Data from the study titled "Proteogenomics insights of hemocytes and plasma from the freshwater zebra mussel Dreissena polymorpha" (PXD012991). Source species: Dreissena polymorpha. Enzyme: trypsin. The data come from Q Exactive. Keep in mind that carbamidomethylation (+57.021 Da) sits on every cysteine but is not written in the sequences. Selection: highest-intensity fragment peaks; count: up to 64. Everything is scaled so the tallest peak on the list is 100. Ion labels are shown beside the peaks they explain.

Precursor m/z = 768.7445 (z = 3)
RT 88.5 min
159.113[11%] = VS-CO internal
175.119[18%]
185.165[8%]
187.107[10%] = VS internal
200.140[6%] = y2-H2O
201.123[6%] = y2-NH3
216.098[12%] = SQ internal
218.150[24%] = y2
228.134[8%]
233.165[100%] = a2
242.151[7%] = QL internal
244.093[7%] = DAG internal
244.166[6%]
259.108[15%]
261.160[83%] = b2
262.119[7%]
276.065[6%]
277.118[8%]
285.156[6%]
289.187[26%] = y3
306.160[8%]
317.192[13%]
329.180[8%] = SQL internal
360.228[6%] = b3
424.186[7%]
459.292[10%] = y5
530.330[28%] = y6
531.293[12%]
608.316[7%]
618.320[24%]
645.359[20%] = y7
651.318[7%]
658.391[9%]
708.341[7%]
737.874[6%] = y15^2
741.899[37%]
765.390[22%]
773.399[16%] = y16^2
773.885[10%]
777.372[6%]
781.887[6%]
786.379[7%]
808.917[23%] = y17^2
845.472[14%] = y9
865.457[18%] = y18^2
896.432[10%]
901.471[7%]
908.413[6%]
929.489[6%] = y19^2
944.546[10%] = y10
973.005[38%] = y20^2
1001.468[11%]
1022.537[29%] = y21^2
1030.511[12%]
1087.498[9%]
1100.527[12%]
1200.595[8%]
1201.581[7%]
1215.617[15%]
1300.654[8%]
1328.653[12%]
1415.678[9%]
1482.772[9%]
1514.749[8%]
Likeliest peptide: FLVSQLAAGRSDDVTVDAGLAAK
Certainty: 99%
Mass error: -0.2 ppm | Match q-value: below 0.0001 | Precursor neutral mass: 2303.212 Da | Residues whose order the peaks leave open: F1-L2, G9-D13, T15-V16, G19-L20, A22-K23